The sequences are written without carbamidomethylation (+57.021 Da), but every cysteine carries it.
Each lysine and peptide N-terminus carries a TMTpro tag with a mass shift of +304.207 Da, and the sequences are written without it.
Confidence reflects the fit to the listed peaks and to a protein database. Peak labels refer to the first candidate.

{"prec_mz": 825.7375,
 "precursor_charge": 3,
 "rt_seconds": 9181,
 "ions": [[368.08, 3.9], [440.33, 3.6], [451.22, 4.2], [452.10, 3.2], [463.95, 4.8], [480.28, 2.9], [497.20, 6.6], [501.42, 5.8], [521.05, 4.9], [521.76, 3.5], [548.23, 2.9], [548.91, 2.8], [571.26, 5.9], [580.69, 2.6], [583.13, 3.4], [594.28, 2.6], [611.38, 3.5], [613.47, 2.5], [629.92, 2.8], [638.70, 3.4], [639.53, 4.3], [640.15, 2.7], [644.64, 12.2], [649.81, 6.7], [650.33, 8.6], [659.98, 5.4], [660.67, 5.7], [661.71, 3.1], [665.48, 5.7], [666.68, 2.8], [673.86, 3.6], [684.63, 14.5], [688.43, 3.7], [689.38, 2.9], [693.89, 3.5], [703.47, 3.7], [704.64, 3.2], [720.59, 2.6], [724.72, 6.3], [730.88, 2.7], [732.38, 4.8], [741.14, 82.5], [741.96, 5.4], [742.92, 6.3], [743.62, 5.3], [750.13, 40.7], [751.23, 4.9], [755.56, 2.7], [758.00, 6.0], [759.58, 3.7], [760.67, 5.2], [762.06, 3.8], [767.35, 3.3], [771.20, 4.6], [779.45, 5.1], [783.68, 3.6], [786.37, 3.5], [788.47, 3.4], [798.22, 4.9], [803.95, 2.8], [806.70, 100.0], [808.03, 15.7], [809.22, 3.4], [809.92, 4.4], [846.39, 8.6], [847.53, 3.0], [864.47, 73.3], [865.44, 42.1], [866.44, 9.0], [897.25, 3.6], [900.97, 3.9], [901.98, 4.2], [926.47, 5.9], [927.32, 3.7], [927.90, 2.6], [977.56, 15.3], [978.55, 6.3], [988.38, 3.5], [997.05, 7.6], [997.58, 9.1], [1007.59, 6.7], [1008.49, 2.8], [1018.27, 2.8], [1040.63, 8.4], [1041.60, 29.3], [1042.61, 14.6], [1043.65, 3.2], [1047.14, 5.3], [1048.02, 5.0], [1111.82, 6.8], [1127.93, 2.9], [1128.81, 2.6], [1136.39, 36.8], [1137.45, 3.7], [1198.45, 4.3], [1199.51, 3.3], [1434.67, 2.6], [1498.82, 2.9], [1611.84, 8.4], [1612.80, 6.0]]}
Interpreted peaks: y2 +YW = 368.08 | y6 = 767.35 | y7 +P = 864.47 | y8 +L = 977.56 | y12 = 1434.67 | b3 +AAF = 594.28 | b4 +A = 665.48 | b5 +N = 779.45 | b6 +F = 926.47 | b7 +D = 1041.60 | b11 = 1498.82 | b11++ = 750.13 | b12 +L = 1611.84 | b12++ = 806.70 | b18++ = 1136.39 | b10-H2O++ = 684.63 | b11-H2O++ = 741.14 | y7-H2O or b13-H2O++ = 846.39 | y7 isotope = 865.44 | b6 isotope = 927.32 | y8 isotope = 978.55 | b7 isotope = 1042.61 | b12 isotope = 1612.80
Best match: AAFANFDPCSLLPGNLDYW
Conf.: confident
Monoisotopic mass: 2474.1901 Da
Bond coverage: 10 of 18
From protein: Carbonic anhydrase 2 (Ca2, P00920)
Position in protein: 173-191
Species: Mus musculus
Measured neutral mass: 2474.191 Da
Cleavage: one end was not made by the enzyme

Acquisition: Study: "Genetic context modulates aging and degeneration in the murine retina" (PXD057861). Organism of origin: Mus musculus. Half retinas extracted in methanol:acetonitrile:water, protein pellets resolubilized, reduced, alkylated, trypsin digested, C18 cleaned, TMTpro 16-plex labelled with pooled carrier; nanoLC 180 min on Orbitrap Eclipse with FAIMS, SPS MS3 real-time search, positive mode. Sample conditions: material: retina; mixed conditions: nine mouse strains at 4, 12 and 18 months, both sexes, plus pooled carrier channel. Digestion: trypsin. Note that the data were acquired on Orbitrap Eclipse with CID fragmentation. Expect fragment mass errors of up to 0.5 m/z.